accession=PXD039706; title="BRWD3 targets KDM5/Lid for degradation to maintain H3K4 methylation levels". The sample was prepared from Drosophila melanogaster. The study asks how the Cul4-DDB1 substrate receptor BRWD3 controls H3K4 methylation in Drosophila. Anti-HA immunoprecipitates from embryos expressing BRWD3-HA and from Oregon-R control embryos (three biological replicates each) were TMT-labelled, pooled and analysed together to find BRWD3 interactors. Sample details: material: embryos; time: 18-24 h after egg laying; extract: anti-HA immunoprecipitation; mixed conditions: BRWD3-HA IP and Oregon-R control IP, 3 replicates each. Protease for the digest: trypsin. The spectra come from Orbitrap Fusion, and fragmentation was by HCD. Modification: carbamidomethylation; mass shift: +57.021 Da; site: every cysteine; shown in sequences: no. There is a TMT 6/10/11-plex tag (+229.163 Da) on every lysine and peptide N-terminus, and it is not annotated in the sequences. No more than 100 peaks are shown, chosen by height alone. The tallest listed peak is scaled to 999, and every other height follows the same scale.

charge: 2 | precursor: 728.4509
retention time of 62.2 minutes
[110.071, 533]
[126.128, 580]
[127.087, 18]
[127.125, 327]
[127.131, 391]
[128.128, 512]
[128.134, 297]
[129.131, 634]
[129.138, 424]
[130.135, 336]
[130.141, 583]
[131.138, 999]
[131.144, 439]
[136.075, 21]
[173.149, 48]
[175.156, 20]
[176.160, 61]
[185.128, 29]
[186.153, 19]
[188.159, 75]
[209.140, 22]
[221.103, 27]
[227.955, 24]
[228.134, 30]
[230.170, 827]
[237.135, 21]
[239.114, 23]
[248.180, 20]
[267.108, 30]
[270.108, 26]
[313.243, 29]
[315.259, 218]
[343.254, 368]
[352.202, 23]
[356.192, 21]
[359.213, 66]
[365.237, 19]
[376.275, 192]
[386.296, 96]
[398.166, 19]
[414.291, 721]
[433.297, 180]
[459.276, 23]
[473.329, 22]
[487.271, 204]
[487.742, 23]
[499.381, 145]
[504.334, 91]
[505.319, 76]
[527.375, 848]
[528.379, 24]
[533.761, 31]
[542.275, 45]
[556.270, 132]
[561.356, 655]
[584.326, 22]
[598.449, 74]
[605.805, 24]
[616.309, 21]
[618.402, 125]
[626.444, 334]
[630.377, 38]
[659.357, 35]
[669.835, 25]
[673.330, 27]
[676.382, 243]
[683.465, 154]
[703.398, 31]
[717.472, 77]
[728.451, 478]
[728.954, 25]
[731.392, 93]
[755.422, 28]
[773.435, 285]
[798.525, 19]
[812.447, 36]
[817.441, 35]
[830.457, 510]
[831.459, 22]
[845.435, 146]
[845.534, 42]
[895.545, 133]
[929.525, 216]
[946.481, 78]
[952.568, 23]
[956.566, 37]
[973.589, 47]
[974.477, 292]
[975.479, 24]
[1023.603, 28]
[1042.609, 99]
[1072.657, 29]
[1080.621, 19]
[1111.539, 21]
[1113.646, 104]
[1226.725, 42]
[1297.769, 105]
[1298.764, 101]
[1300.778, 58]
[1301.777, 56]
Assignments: 376.28 = y1 +K; 433.30 = y2 +G; 504.33 = y3 +A; 561.36 = y4 +G; 676.38 = y5 +N(+0.98); 773.44 = y6 +P; 830.46 = y7 +G; 929.53 = y8 +V; 1042.61 = y9 +L; 1113.65 = y10 +A; 343.25 = b1 +L; 414.29 = b2 +A; 527.38 = b3 +L; 626.44 = b4 +V; 683.47 = b5 +G; 895.55 = b7 +PN(+0.98); 952.57 = b8 +G; 1023.60 = b9 +A; 1080.62 = b10 +G; 659.36 = y5-NH3; 315.26 = a1; 386.30 = a2; 499.38 = a3; 598.45 = a4; 728.45 = precursor^2; 185.13 = int. AL; 270.11 = int. GPN(+0.98); 398.17 = int. PN(+0.98)GAG; 230.17 = whole tag; 126.13 = reporter ion; 127.13 = reporter ion; 127.13 = reporter ion; 128.13 = reporter ion; 128.13 = reporter ion; 129.13 = reporter ion; 129.14 = reporter ion; 130.14 = reporter ion; 130.14 = reporter ion; 131.14 = reporter ion; 131.14 = reporter ion; 528.38 = b3 iso1; 728.95 = precursor^2 iso1; 831.46 = y7 iso1
Proposed peptide: LALVGPN(+0.98)GAGK
Posterior probability: 99%
Chemical formula: C60[13C]8H116N14[15N]2O18
Precursor error: +0.7 ppm
Bond coverage: 10 of 10
Order taken from the database: none